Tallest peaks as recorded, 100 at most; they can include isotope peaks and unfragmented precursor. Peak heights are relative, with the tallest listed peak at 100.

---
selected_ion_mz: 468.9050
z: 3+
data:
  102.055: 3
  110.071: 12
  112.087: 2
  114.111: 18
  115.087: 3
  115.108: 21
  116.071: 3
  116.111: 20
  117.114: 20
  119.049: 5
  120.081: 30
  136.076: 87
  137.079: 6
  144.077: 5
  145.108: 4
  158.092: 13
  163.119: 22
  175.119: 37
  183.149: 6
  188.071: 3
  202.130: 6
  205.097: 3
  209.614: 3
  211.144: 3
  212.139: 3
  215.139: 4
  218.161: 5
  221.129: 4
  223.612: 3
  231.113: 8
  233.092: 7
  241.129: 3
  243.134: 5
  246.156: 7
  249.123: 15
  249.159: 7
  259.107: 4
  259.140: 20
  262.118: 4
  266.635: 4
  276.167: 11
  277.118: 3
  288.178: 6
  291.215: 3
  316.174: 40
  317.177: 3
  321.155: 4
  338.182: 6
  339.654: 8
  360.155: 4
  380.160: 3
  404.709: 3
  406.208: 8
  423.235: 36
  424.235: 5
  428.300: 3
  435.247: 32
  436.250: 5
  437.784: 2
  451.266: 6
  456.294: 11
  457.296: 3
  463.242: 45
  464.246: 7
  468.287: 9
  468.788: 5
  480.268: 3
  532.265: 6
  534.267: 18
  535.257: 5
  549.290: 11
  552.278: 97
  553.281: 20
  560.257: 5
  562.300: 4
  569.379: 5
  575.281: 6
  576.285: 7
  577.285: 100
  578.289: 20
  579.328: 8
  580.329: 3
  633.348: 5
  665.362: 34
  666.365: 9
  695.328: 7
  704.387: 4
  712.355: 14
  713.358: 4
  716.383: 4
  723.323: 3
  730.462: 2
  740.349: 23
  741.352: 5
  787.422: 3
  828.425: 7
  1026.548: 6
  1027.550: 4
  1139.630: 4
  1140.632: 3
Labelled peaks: 175.119 y1; 276.167 y2; 423.235 y3; 552.278 y4; 665.362 y5; 828.425 y6; 202.130 b1; 316.174 b2; 463.242 b3; 577.285 b4; 740.349 b5; 158.092 y1-17; 259.140 y2-17; 406.208 y3-17; 534.267 y4-18; 535.257 y4-17; 560.257 b4-17; 723.323 b5-17; 288.178 a2; 435.247 a3; 549.290 a4; 712.355 a5; 215.139 internal IE-28; 221.129 internal FT-28; 231.113 internal FT-18; 243.134 internal IE; 249.123 internal FT; 259.107 internal EF-18; 262.118 internal NF; 277.118 internal EF; 102.055 imm(E); 112.087 imm(R-17); 120.081 imm(F); 136.076 imm(Y); 145.108 tag ion; 114.111 reporter ion; 115.108 reporter ion; 116.111 reporter ion; 117.114 reporter ion; 137.079 imm(Y) iso1; 317.177 b2 iso1; 424.235 y3 iso1; 436.250 a3 iso1; 464.246 b3 iso1; 553.281 y4 iso1; 578.289 b4 iso1; 666.365 y5 iso1; 713.358 a5 iso1; 741.352 b5 iso1
Best hit: [iTRAQ4plex]-GNFNYIEFTR, probability 0.99
Error: -1.7 ppm
Share of listed intensity explained: 78%
Cleavages seen: 9 of 9
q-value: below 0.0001
Residues the ladder does not order: none

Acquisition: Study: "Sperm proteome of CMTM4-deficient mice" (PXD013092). The biological source of the sample is Mus musculus. Experimental condition: material: sperm; itraq mix: Cmtm4 knockout and wild type. The digesting enzyme was trypsin. The experiment used Q Exactive as its mass spectrometer.